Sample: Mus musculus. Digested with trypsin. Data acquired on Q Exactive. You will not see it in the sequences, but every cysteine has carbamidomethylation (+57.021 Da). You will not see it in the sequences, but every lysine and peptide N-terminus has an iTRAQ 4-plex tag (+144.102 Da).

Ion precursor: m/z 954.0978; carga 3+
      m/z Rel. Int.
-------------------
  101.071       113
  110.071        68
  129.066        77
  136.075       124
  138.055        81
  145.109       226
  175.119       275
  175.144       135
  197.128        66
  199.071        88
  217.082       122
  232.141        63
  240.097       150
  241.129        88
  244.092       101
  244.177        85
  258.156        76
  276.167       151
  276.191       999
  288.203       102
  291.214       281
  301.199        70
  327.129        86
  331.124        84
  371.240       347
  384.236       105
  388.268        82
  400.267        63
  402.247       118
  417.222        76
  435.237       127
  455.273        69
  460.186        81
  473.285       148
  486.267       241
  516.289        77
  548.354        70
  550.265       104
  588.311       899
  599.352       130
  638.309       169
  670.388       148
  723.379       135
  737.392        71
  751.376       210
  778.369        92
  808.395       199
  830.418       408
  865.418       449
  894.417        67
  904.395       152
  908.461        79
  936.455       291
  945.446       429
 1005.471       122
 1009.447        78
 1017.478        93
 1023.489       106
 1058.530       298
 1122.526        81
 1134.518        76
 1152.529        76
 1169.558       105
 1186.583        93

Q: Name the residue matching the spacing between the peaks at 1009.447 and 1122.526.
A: The residue mass of leucine or isoleucine (L/I) is 113.084, which matches the gap of 113.079.

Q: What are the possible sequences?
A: VGTADYGGASEQSDQQLDCALDLM(+15.99)R 0.99

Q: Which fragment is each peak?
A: 588.311 [b5], 865.418 [b8], 945.446 [y8-CH4SO], 830.418 [y7-CH4SO], 371.240 [y3-CH4SO], 1058.530 [y9-CH4SO], 936.455 [b9], 175.119 [y1], 486.267 [y4-CH4SO], 145.109 [tag ion], 751.376 [b6], 808.395 [b7], 670.388 [y6-CH4SO], 473.285 [b4], 723.379 [a6], 599.352 [y5-CH4SO], 435.237 [y3], 136.075 [imm. Y], 1005.471 [b10-H2O], 402.247 [b3], 101.071 [imm. Q], 1023.489 [b10], 384.236 [b3-H2O], 550.265 [y4], 1186.583 [y10-CH4SO], 244.177 [b1], 331.124 [int(QSD)], 1122.526 [y9], 460.186 [int(LDCA)], 908.461 [a9], 1009.447 [y8], 258.156 [y2-CH4SO], 1152.529 [b11], 1134.518 [b11-H2O], 301.199 [b2], 455.273 [b4-H2O], 894.417 [y7]